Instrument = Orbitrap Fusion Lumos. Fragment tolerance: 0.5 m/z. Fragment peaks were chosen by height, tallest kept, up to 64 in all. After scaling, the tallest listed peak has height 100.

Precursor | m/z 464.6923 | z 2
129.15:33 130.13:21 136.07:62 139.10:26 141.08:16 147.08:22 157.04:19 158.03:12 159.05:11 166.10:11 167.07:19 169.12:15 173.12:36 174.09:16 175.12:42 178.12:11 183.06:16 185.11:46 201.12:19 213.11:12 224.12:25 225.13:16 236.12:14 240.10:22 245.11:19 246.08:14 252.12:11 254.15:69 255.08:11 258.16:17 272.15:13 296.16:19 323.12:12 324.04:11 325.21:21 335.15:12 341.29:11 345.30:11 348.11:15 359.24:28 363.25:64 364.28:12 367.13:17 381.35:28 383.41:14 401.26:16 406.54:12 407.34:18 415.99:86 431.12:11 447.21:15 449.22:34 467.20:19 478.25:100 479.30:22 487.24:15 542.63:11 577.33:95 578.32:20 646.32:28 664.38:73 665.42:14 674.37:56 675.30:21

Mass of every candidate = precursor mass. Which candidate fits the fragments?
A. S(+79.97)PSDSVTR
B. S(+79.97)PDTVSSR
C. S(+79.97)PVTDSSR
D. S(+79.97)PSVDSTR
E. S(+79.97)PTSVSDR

D, peptide S(+79.97)PSVDSTR. The matched b and y ions number 5 for A, 3 for B, 4 for C, 7 for D and 3 for E.

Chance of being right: 0.98
Annotation: b2-98 167.07; y1 175.12; b3-98 254.15; y2-18 258.16; y3 363.25; y3 isotope 364.28; y7^2 381.35; precursor-98^2 415.99; y4 478.25; y4 isotope 479.30; y5 577.33; y5 isotope 578.32; y6-18 646.32; y6 664.38; y6 isotope 665.42